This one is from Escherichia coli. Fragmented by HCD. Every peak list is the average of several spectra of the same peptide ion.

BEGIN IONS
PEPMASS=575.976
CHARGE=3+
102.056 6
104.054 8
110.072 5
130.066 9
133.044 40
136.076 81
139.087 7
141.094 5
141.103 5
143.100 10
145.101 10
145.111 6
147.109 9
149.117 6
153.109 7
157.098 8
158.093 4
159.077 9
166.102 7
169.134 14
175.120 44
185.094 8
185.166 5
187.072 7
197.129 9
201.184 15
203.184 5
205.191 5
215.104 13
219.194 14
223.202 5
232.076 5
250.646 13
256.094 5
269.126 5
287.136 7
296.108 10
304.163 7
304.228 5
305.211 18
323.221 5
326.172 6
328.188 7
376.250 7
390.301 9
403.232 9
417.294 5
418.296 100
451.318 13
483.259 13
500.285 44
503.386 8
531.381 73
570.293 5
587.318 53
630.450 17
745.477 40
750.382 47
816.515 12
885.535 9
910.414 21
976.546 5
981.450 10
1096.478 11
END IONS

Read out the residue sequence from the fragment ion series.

The precursor appears at m/z 575.976 with charge 3+; its neutral mass is 1724.906 Da.

Beginning at water plus a proton (19.018), read the y ions from the C-terminus:
y1 175.120: +156.102 = R
y2 304.163: +129.043 = E
y3 403.232: +99.069 = V
y4 500.285: +97.053 = P
y5 587.318: +87.033 = S
y6 750.382: +163.064 = Y
y? 910.414: +160.032 = possibly C + G
y? 981.450: +71.036 = A
y? 1096.478: +115.028 = D
MH+ - last y ion: 629.44 = a stretch that the mass alone does not identify

b ions in order from the N-terminus, measured from a proton (1.007):
b1 418.296: +417.289 = L/I with the terminal +304.21
b2 531.381: +113.085 = L/I
b3 630.450: +99.069 = V
b4 745.477: +115.027 = D
b5 816.515: +71.038 = A
b? 976.546: +160.031 = possibly C + G

Putting the steps together: (itraq8)-LLVDA{160.031}YSPVER. This is not a full sequence. Read L as L or I.

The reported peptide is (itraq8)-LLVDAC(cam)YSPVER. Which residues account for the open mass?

160.031: C(cam), 160.031 by calculation
The whole peptide comes to 1724.907 Da, against 1724.906 measured.

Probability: 99%
Assigned peaks:
  102.056 imm(E)
  133.044 imm(C(cam))
  136.076 imm(Y)
  157.098 SP-CO internal
  158.093 y(1)-NH3
  159.077 DA-CO internal
  169.134 PV-CO internal
  175.120 y(1)
  185.094 SP internal
  187.072 DA internal
  197.129 PV internal
  215.104 VD internal
  232.076 AC(cam) internal
  250.646 y(4)^2
  287.136 y(2)-NH3
  304.163 y(2)
  305.211 tag ion
  326.172 PVE internal
  328.188 LVD internal
  390.301 a(1)
  403.232 y(3)
  418.296 b(1)
  483.259 y(4)-NH3
  500.285 y(4)
  503.386 a(2)
  531.381 b(2)
  587.318 y(5)
  630.450 b(3)
  745.477 b(4)
  750.382 y(6)
  816.515 b(5)
  910.414 y(7)
  976.546 b(6)
  981.450 y(8)
  1096.478 y(9)